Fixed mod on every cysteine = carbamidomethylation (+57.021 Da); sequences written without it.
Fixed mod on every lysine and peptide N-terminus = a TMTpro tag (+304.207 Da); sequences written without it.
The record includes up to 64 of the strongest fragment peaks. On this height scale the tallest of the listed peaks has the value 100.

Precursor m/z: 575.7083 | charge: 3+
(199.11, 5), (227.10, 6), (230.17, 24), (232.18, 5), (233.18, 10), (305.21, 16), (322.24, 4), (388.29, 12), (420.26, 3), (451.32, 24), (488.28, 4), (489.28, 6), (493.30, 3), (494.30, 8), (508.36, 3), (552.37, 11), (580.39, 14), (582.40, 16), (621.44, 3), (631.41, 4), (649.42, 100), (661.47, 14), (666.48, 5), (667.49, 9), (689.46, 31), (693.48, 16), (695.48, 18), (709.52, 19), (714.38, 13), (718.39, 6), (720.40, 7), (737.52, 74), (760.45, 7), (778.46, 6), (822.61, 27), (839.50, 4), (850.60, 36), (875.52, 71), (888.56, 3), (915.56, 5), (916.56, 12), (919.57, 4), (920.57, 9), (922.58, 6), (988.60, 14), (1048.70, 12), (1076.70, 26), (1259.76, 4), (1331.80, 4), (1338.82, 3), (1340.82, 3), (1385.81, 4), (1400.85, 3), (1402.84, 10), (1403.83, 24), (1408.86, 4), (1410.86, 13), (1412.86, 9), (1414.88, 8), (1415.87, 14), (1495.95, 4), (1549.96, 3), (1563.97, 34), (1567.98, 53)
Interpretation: KIPEPTK - 99%
Calculated mass: 1724.1018 Da
Precursor mass error: +0.7 ppm
Intensity explained: 49%
Bonds covered: 6 of 6
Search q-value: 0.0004
From protein: Titin (TTN, Q8WZ42)
Species: Homo sapiens
Neutral mass: 1724.103 Da
Residues the ladder does not order: none
Identified fragments: {"y1 +K": 451.32, "y2 +T": 552.37, "y3 +P": 649.42, "y4 +E": 778.46, "y5 +P": 875.52, "y6 +I": 988.60, "b1 +K": 737.52, "b2 +I": 850.60, "b4 +PE": 1076.70, "y3-H2O": 631.41, "y4-H2O": 760.45, "a1": 709.52, "a2": 822.61, "a4": 1048.70, "int PT": 199.11, "int PE": 227.10, "intact tag": 305.21}

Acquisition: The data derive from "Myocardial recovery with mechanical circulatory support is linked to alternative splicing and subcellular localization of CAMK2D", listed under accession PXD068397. Organism of origin: Homo sapiens. The proteins had been digested by trypsin. The peptides were measured on Q Exactive HF-X. Charge deconvolution was applied to those fragments whose charge was readable.